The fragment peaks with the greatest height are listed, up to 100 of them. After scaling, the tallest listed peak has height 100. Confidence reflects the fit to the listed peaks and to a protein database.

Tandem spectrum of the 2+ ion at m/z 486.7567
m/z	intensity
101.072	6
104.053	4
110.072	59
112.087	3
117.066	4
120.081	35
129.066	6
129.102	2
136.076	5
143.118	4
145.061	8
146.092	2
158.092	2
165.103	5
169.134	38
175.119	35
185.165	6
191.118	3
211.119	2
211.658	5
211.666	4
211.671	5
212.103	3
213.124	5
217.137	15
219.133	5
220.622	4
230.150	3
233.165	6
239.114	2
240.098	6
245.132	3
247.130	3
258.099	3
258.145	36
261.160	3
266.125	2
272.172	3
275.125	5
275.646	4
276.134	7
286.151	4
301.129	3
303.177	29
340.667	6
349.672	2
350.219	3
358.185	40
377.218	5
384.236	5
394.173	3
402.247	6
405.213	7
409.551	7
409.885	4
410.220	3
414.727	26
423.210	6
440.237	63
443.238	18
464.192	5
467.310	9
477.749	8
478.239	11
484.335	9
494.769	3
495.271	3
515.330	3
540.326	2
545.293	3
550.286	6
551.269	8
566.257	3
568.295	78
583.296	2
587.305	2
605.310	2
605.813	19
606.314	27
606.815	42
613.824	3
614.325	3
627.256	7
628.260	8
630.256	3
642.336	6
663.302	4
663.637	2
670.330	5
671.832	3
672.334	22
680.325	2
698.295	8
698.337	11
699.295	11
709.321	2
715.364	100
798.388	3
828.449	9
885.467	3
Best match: SGLFQHQR
Assignment confidence: 99%
Calculated mass: 971.4937 Da
Share of listed intensity explained: 62%
Bond coverage: 7 of 7
Precursor neutral mass: 971.499 Da
Ion assignments:
- 101.072: immonium Q
- 110.072: immonium H
- 112.087: immonium R-NH3
- 117.066: a2
- 120.081: immonium F
- 145.061: b2
- 158.092: y1-NH3
- 175.119: y1
- 230.150: a3
- 233.165: LF-CO internal
- 258.145: b3
- 261.160: LF internal
- 266.125: QH internal
- 276.134: FQ internal
- 286.151: y2-NH3
- 303.177: y2
- 349.672: y5-NH3^2+
- 358.185: y5^2+
- 377.218: a4
- 405.213: b4
- 414.727: y6^2+
- 423.210: y3-NH3
- 440.237: y3
- 443.238: y7^2+
- 477.749: precursor-H2O^2+
- 478.239: precursor-NH3^2+
- 550.286: y4-H2O
- 551.269: y4-NH3
- 568.295: y4
- 642.336: a6
- 670.330: b6
- 698.337: y5-NH3
- 715.364: y5
- 798.388: b7
- 828.449: y6
- 885.467: y7

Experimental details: Organism: Homo sapiens. Conditions of this sample: strain: U2OS; material: cells; method: Q Exactive HF; fraction: F5. The proteins were cleaved with trypsin. Fragment ions were generated by HCD.